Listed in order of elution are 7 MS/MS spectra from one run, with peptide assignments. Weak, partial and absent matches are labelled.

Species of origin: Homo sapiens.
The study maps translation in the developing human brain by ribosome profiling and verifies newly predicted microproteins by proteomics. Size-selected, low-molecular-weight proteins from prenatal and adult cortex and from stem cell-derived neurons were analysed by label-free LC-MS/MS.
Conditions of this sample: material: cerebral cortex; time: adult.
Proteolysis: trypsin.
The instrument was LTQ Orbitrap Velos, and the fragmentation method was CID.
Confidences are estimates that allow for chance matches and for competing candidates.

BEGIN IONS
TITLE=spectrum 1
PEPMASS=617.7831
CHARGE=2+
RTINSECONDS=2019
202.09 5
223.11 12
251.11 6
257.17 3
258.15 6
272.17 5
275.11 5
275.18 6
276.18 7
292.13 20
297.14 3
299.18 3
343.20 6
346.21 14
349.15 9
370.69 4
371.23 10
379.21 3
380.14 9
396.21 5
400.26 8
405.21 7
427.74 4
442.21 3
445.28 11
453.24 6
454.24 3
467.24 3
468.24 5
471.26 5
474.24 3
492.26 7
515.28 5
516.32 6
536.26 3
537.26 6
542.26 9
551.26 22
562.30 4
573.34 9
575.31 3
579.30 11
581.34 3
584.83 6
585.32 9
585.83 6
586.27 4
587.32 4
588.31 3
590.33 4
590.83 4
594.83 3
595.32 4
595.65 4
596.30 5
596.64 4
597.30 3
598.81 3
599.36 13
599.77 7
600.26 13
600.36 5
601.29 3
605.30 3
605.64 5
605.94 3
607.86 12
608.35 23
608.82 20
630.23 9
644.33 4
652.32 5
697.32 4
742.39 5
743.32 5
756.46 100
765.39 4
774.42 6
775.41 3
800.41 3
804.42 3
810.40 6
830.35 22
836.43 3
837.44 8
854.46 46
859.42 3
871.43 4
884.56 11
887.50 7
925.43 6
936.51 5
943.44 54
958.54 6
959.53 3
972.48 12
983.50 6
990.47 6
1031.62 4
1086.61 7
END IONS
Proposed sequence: YQLSIHETED (0.99)
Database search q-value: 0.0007 | Neutral mass: 1233.552 Da
Fragment matches: 292.13 -> b2; 405.21 -> b3; 474.24 -> b4-H2O; 536.26 -> y9++; 542.26 -> b9-H2O++; 551.26 -> b9++; 587.32 -> b5-H2O; 588.31 -> b5-NH3; 630.23 -> y5; 742.39 -> b6; 743.32 -> y6; 830.35 -> y7; 871.43 -> b7; 925.43 -> y8-H2O; 943.44 -> y8; 972.48 -> b8

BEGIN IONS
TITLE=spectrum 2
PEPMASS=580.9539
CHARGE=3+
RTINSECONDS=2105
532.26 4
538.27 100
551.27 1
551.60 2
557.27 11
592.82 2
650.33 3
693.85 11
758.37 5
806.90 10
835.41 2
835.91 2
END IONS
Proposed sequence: AGPESDAQYQ(+0.98)FTGIKK (0.40) / AGPESDAQ(+0.98)YQFTGIKK (0.40)
The doubt is over which residue is modified.
Neutral mass: 1739.840 Da
Fragment matches for the leading candidate: 538.27 -> y14+++; 557.27 -> y15+++; 592.82 -> y10++; 650.33 -> y11++; 693.85 -> y12++; 758.37 -> y13++; 806.90 -> y14++; 835.41 -> y15++; 835.91 -> y15++ iso1

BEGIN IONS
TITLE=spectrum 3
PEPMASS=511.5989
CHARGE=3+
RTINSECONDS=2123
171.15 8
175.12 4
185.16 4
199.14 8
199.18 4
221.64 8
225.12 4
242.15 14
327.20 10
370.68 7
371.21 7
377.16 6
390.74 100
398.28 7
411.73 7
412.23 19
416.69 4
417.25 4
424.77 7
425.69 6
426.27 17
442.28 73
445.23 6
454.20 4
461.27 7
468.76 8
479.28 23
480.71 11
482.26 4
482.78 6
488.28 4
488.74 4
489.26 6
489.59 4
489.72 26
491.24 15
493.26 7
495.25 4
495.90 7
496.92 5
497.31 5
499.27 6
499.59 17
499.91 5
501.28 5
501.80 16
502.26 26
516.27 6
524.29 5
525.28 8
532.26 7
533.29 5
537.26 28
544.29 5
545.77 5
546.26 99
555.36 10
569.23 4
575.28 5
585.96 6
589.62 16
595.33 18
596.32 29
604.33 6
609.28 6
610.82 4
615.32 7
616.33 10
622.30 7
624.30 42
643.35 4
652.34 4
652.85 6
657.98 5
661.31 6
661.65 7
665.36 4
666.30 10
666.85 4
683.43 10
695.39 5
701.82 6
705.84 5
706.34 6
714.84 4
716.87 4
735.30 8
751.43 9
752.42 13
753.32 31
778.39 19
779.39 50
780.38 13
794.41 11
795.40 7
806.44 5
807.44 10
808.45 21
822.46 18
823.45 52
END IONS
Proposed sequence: GSHGQ(+0.98)TPSPGALPLGR (0.95)
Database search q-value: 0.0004 | Neutral mass: 1531.775 Da
Fragment matches: 175.12 -> y1; 221.64 -> y4++; 242.15 -> internal GAL; 377.16 -> b8++; 390.74 -> y8++; 416.69 -> b9-H2O++; 425.69 -> b9++; 442.28 -> y4; 454.20 -> b10++; 480.71 -> b11-H2O++; 482.78 -> y10++; 489.72 -> b11++; 537.26 -> b12-H2O++; 546.26 -> b12++; 555.36 -> y5; 569.23 -> b6; 683.43 -> y7; 735.30 -> b8-H2O; 753.32 -> b8

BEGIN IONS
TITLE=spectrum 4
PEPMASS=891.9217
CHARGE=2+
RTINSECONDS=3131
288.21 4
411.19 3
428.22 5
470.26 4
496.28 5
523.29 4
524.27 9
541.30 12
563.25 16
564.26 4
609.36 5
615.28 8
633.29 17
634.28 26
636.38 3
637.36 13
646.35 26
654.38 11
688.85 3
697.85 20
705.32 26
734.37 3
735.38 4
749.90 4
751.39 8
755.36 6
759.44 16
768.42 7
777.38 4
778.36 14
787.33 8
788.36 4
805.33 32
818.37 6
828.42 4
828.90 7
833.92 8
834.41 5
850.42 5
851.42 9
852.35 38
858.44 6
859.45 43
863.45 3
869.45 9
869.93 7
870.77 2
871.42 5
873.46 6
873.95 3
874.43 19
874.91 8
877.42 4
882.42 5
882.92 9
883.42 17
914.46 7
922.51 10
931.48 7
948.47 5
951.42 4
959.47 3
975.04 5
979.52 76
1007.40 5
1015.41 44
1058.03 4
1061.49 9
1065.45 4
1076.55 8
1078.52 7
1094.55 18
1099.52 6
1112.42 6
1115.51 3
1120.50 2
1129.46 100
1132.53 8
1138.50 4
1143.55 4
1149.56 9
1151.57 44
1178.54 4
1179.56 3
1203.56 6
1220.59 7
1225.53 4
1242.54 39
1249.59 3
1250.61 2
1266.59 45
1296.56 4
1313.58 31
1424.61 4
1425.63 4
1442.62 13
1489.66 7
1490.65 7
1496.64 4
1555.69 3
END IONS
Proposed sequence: LNLEAINYM(+15.99)AAD(-18.01)GDFK (0.45) / LNLEAINYM(+15.99)AADGD(-18.01)FK (0.45)
The doubt is over which residue is modified.
Neutral mass: 1781.829 Da
Fragment matches for the leading candidate: 470.26 -> b4; 523.29 -> b5-H2O; 524.27 -> b5-NH3; 541.30 -> b5; 563.25 -> y5; 634.28 -> y6; 636.38 -> b6-H2O; 637.36 -> b6-NH3; 654.38 -> b6; 705.32 -> y7; 751.39 -> b7-NH3; 768.42 -> b7; 778.36 -> y14++; 788.36 -> y8-CH4SO; 852.35 -> y8; 882.92 -> p-H2O++; 883.42 -> p-H2O++ iso1; 914.46 -> b8-NH3; 931.48 -> b8; 951.42 -> y9-CH4SO; 1015.41 -> y9; 1061.49 -> b9-NH3; 1078.52 -> b9; 1112.42 -> y10-NH3; 1129.46 -> y10; 1132.53 -> b10-NH3; 1149.56 -> b10; 1203.56 -> b11-NH3; 1220.59 -> b11; 1242.54 -> y11; 1249.59 -> y12-CH4SO; 1296.56 -> y12-NH3; 1313.58 -> y12; 1424.61 -> y13-H2O; 1442.62 -> y13; 1489.66 -> b14; 1490.65 -> b14 iso1; 1555.69 -> y14

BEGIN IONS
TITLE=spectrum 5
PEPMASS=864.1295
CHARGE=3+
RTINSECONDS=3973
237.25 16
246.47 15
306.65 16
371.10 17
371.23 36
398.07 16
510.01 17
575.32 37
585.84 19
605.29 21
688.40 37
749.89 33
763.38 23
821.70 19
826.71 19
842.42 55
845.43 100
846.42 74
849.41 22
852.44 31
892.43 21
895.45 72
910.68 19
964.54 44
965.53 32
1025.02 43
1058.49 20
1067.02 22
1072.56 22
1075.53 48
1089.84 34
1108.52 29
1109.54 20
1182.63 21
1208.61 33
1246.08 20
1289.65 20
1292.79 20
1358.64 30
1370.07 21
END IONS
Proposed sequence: IITITGTQDQ(+0.98)IQNAQYLLQNSVK (0.40) / IITITGTQ(+0.98)DQIQNAQYLLQNSVK (0.35) / IITITGTQDQIQ(+0.98)NAQYLLQNSVK (0.10)
The doubt is over which residue is modified.
Neutral mass: 2589.367 Da
Fragment matches for the leading candidate: 575.32 -> y5; 688.40 -> y6; 964.54 -> y8; 1025.02 -> y18++; 1067.02 -> y19-NH3++; 1072.56 -> b10; 1075.53 -> y19++; 1182.63 -> y21++

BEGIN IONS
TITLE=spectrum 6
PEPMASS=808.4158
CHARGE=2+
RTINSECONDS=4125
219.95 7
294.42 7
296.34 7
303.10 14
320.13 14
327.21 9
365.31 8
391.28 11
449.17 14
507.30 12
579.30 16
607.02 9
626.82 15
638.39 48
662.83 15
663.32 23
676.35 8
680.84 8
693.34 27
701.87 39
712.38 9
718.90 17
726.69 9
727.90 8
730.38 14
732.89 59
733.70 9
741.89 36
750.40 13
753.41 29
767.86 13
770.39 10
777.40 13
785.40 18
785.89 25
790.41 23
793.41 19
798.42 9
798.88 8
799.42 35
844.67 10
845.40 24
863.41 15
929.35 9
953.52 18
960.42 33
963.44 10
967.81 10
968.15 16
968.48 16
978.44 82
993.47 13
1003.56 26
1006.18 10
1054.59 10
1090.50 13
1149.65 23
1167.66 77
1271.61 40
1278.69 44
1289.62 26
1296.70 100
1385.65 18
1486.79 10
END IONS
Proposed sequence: IVNPTLDSLTLEWD (0.99)
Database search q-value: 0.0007 | Neutral mass: 1614.817 Da
Fragment matches: 320.13 -> y2; 327.21 -> b3; 449.17 -> y3; 638.39 -> b6; 753.41 -> b7; 799.42 -> p-H2O++; 845.40 -> y7-H2O; 863.41 -> y7; 953.52 -> b9; 960.42 -> y8-H2O; 978.44 -> y8; 1054.59 -> b10; 1149.65 -> b11-H2O; 1167.66 -> b11; 1271.61 -> y11-H2O; 1278.69 -> b12-H2O; 1289.62 -> y11; 1296.70 -> b12; 1385.65 -> y12-H2O

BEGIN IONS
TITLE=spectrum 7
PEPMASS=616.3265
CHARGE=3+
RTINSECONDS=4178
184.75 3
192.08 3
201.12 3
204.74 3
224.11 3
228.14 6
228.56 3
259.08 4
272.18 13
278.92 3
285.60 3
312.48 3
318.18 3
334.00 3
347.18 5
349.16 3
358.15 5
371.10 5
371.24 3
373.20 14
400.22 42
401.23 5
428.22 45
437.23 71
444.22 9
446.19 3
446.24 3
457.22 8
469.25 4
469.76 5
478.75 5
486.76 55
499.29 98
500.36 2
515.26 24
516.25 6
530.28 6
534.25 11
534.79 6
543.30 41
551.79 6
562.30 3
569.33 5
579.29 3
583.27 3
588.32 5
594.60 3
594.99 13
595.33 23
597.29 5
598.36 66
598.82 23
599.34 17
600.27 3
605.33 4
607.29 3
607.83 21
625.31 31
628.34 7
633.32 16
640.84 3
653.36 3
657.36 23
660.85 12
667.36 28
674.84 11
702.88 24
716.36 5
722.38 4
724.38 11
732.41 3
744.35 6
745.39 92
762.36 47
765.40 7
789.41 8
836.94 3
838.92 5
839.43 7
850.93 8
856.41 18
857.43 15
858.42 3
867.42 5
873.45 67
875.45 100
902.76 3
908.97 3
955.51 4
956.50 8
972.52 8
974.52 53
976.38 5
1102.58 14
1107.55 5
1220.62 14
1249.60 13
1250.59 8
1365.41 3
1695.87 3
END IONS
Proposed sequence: LGFSEVELVQM(+15.99)VVD(-18.01)GVK (0.80)
Neutral mass: 1845.958 Da
Fragment matches: 318.18 -> b3; 373.20 -> y7++; 400.22 -> y4; 428.22 -> y8-H2O++; 437.23 -> y8++; 486.76 -> y9++; 499.29 -> y5; 534.25 -> b5; 534.79 -> y10-NH3++; 543.30 -> y10++; 594.99 -> p-CH4SO+++; 595.33 -> p-CH4SO+++ iso1; 598.36 -> y6; 598.82 -> y11-H2O++; 605.33 -> a6; 607.83 -> y11++; 633.32 -> b6; 657.36 -> y12++; 745.39 -> y7; 762.36 -> b7; 765.40 -> y14++; 838.92 -> y15++; 839.43 -> y15++ iso1; 857.43 -> b8-H2O; 873.45 -> y8; 875.45 -> b8; 956.50 -> b9-H2O; 972.52 -> y9; 974.52 -> b9; 1102.58 -> b10; 1249.60 -> b11